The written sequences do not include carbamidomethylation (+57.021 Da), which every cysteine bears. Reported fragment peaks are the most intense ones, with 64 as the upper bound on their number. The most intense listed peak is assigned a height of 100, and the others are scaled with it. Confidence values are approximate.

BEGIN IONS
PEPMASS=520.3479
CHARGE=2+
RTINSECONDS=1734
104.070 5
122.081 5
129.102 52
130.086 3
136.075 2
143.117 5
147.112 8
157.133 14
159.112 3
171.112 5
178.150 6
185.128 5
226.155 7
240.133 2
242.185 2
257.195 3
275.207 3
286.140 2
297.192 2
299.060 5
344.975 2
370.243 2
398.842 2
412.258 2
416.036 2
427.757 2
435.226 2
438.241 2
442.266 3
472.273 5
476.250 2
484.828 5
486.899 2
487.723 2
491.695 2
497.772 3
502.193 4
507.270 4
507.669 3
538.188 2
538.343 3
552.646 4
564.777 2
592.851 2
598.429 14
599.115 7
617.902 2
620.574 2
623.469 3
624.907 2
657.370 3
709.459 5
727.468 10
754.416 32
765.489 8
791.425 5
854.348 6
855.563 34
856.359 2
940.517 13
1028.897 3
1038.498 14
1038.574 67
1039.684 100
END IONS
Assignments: 147.112 y1 | 275.207 y2 | 598.429 y5 | 727.468 y6 | 855.563 y7 | 484.828 y8++ | 185.128 b2 | 442.266 b4 | 765.489 b7 | 129.102 y1-H2O | 130.086 y1-NH3 | 257.195 y2-H2O | 709.459 y6-H2O | 157.133 a2 | 1039.684 precursor
Assignment: ALKEPIIKK (very strong, 99%)
Intensity explained: 50% | Cleavages seen: 6 of 8 | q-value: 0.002 | Taxon: Homo sapiens | Precursor neutral mass: 1038.681 Da | Residues whose order the peaks leave open: P5-I7

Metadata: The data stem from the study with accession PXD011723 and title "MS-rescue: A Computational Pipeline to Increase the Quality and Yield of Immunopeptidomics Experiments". The sample was taken from Homo sapiens. No protease digestion was performed before the peptides were measured. Run on Orbitrap Fusion Lumos.